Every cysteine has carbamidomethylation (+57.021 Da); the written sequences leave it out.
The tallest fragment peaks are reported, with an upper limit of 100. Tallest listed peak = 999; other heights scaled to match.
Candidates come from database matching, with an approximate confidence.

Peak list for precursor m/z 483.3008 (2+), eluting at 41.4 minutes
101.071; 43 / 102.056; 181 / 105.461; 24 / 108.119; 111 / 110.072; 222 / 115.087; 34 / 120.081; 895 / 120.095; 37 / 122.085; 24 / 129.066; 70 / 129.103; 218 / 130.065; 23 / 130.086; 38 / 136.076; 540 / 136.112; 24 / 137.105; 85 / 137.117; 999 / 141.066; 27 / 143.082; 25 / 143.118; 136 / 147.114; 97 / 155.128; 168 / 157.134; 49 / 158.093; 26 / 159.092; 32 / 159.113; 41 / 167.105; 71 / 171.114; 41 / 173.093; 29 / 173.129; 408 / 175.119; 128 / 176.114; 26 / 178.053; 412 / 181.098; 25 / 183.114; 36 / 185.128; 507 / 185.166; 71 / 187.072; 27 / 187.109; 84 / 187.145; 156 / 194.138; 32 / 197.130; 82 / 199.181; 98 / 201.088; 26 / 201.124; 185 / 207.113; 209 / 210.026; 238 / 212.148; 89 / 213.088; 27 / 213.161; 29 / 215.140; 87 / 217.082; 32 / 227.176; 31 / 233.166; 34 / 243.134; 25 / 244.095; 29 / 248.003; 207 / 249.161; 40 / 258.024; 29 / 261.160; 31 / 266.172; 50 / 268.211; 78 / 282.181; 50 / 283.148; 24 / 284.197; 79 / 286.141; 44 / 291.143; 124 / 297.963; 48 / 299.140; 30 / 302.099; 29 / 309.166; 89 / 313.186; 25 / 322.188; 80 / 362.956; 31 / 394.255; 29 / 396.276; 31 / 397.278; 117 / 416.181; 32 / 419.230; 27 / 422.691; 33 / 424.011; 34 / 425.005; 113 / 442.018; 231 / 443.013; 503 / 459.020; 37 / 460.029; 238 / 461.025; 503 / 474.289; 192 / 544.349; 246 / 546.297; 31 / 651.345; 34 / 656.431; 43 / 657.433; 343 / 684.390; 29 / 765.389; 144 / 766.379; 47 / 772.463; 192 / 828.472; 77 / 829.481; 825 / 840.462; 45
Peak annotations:
* 185.128 = y1 +R(+10.01)
* 284.197 = y2 +V
* 397.278 = y3 +L
* 544.349 = y4 +F
* 657.433 = y5 +I
* 772.463 = y6 +D
* 829.481 = y7 +G
* 194.138 = b2 +K(+8.01)G
* 309.166 = b3 +D
* 474.289 = precursor-H2O^2
* 286.141 = internal-GDI
* 120.081 = imm. F
Assignment: K(+8.01)GDIFLVR(+10.01) (0.99)
Modified residues: a heavy SILAC label on K1 and a heavy SILAC label on R8
Chemical formula: C32[13C]12H74N6[15N]6O11
Explained intensity: 28%
Bonds covered: 7 of 7
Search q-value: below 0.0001
Measured neutral mass: 964.587 Da

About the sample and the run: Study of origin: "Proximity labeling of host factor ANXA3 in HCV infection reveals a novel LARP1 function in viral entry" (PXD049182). Recorded for this sample: organism: Homo sapiens; hepatitis C virus; strain: Huh7.5; material: cell lysate streptavidin pull-down; extract: biotinylated proteins, streptavidin enrichment, in-gel trypsin digest. Proteins were digested with trypsin. Setup: Q Exactive, HCD.